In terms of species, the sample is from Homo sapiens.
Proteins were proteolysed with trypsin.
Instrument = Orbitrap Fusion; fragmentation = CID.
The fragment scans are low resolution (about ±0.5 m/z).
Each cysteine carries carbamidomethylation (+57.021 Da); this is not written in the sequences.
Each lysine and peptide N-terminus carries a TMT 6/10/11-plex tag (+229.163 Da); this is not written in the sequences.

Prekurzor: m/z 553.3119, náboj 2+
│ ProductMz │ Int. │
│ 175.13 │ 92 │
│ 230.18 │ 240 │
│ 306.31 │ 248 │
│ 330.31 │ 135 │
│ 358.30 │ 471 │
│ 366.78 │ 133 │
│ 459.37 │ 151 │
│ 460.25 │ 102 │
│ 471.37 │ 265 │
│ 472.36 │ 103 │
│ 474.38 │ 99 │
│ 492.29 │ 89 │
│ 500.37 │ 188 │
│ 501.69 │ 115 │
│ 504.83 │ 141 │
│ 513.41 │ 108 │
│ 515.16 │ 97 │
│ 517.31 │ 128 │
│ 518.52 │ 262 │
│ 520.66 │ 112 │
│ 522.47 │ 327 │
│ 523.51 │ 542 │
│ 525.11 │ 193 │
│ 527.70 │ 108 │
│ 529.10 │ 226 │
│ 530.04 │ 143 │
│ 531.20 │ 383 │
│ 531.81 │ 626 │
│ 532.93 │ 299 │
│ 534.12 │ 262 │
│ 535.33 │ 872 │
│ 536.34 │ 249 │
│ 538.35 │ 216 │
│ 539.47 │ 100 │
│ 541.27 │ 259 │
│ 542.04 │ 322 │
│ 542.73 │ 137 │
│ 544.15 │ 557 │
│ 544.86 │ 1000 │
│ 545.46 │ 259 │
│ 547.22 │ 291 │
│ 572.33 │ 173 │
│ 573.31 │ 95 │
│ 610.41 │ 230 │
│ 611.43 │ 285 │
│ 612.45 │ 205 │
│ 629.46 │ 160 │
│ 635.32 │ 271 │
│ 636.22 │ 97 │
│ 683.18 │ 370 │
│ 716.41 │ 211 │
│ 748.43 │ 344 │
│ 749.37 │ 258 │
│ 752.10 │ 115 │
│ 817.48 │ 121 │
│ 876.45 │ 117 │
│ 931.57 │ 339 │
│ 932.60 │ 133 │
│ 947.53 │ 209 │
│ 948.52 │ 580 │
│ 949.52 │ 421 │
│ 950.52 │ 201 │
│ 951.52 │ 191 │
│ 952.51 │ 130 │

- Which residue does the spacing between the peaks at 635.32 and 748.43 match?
  Here the gap is 113.11, a match for leucine or isoleucine (L/I) with its residue mass of 113.08.

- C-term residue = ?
  R, that is, arginine.

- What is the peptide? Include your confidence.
  QLTGSTNR
Confidence: almost certain
Alternative assignments: none found

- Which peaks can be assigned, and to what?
  precursor-18^2	544.15
b1	358.30
y7	748.43
b7	931.57
b4-18	611.43
y6	635.32
b2	471.37
b5	716.41
b3	572.33
b4	629.46
a1	330.31
b7 M+1	932.60
y5-17	517.31
b6	817.48
b2 M+1	472.36
y6 M+1	636.22
y1	175.13

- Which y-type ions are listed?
  y1, y6 and y7.